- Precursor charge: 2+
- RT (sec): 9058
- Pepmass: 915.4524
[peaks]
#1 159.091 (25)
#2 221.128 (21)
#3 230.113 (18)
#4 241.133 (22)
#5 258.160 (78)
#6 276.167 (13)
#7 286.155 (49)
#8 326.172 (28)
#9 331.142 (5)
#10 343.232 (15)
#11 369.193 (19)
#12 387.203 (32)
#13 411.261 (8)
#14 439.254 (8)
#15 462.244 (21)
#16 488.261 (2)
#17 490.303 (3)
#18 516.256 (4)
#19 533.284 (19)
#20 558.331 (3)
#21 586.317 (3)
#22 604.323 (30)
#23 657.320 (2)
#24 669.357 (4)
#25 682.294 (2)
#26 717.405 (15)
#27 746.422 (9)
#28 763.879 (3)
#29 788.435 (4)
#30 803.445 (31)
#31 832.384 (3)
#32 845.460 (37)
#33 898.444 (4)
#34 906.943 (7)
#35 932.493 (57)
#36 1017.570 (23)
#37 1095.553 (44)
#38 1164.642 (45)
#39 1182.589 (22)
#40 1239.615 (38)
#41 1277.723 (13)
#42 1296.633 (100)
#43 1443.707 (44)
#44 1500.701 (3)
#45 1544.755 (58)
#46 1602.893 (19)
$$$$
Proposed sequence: WVTFGGSYSGALAAWTR
Assignment confidence: 0.99
Also possible: none in contention
PTMs: none | Chemical formula: C86H120N22O23 | Monoisotopic mass: 1828.8897 Da | Error: +0.3 ppm | Species: Caenorhabditis elegans | Order not fixed by the main ion series: W1-V2, T16-R17
Annotated peaks: immonium W = 159.091, a2+ = 258.160, y2+ = 276.167, b2+ = 286.155, b3-H2O+ = 369.193, b3+ = 387.203, y3+ = 462.244, b4-H2O+ = 516.256, y4+ = 533.284, y5-H2O+ = 586.317, y5+ = 604.323, y6+ = 717.405, y15-H2O++ = 763.879, y7+ = 788.435, y8+ = 845.460, p-NH3++ = 906.943, y9+ = 932.493, y10+ = 1095.553, y11+ = 1182.589, y12+ = 1239.615, y13+ = 1296.633, y14+ = 1443.707, y15+ = 1544.755

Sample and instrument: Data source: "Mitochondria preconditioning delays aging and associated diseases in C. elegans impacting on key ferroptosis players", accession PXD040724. This one is from Caenorhabditis elegans. Sample conditions: material: whole worms; extract: tryptic digest of worm lysate. Digestion enzyme: trypsin. Instrument of acquisition: Q Exactive.